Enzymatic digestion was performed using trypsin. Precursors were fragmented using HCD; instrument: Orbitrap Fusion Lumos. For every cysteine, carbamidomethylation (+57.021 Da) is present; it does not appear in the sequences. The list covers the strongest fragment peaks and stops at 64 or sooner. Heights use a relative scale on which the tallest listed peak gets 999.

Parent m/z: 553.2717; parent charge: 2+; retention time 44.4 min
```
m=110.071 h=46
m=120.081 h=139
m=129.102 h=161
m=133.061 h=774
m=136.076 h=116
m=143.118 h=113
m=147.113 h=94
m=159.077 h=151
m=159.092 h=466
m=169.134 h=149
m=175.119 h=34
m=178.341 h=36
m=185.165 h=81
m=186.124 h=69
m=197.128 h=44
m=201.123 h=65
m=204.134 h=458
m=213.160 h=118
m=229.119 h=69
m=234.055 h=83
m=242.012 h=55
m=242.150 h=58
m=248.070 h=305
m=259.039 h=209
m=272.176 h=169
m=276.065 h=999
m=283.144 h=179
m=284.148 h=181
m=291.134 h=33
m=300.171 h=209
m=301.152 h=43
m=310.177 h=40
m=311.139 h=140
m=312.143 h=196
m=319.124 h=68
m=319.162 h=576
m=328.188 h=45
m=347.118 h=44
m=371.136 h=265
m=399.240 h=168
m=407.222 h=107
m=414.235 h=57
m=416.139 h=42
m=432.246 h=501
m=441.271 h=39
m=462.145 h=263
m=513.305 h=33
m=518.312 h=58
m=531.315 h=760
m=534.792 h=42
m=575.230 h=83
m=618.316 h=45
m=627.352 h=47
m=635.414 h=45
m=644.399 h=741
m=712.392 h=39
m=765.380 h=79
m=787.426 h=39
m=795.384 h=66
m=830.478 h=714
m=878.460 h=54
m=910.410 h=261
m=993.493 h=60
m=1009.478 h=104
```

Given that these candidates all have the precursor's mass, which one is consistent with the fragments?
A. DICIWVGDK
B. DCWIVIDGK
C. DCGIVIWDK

The answer is B.

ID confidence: 99%
Peaks accounted for:
- y1-H2O+, 129.102
- y1+, 147.113
- Imm-W, 159.092
- int IV-CO, 185.165
- y2-H2O+, 186.124
- int ID-CO, 201.123
- y2+, 204.134
- int IV, 213.160
- int ID, 229.119
- a2+, 248.070
- int WI-CO, 272.176
- b2+, 276.065
- int WI, 300.171
- y3-H2O+, 301.152
- int CW-CO, 319.124
- y3+, 319.162
- int VID, 328.188
- int CW, 347.118
- int WIV, 399.240
- y4-H2O+, 414.235
- y4+, 432.246
- int IVID, 441.271
- b3+, 462.145
- y5-H2O+, 513.305
- y5+, 531.315
- b4+, 575.230
- y6+, 644.399
- y7+, 830.478